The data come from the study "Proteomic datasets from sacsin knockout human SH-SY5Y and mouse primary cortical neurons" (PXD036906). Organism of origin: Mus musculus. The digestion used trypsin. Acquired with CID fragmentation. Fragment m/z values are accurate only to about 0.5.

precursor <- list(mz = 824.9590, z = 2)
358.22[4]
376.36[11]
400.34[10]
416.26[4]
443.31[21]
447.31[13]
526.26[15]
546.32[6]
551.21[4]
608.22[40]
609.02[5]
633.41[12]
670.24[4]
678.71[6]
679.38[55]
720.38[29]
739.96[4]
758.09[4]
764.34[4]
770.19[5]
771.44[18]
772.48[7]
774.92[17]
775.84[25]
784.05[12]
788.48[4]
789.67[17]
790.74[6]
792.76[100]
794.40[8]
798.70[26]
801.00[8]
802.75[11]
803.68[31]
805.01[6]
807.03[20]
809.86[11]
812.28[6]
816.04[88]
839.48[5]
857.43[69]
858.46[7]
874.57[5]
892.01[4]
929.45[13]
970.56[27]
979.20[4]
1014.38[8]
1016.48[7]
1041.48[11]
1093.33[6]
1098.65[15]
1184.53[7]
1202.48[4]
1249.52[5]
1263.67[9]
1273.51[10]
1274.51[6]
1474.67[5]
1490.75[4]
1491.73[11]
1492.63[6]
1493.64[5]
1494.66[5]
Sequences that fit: {"(+229.16)-GLC(+47.98)GAIHSSVAK(+229.16)": "fairly high"}
PTMs: a TMT 6/10/11-plex tag on the N-terminus, trioxidation on C3 and a TMT 6/10/11-plex tag on K12
Formula: C64[13C]8H123N17[15N]2O22S
Precursor error: +0.9 ppm
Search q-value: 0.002
Protein match: ATP synthase F(1) complex subunit gamma, mitochondrial (Atp5f1c, Q91VR2)
Location: 101-112
Residues whose order the peaks leave open: G1-L2
Ions assigned: 358.22 -> y1-18; 376.36 -> y1; 400.34 -> b2; 447.31 -> y2; 546.32 -> y3; 551.21 -> b3; 608.22 -> b4; 609.02 -> b4 iso1; 633.41 -> y4; 679.38 -> b5; 720.38 -> y5; 764.34 -> a6; 816.04 -> parent-18^2; 839.48 -> y6-18; 857.43 -> y6; 858.46 -> y6 iso1; 929.45 -> b7; 970.56 -> y7; 1016.48 -> b8; 1041.48 -> y8; 1098.65 -> y9; 1184.53 -> b10-18; 1202.48 -> b10; 1249.52 -> y10; 1273.51 -> b11; 1274.51 -> b11 iso1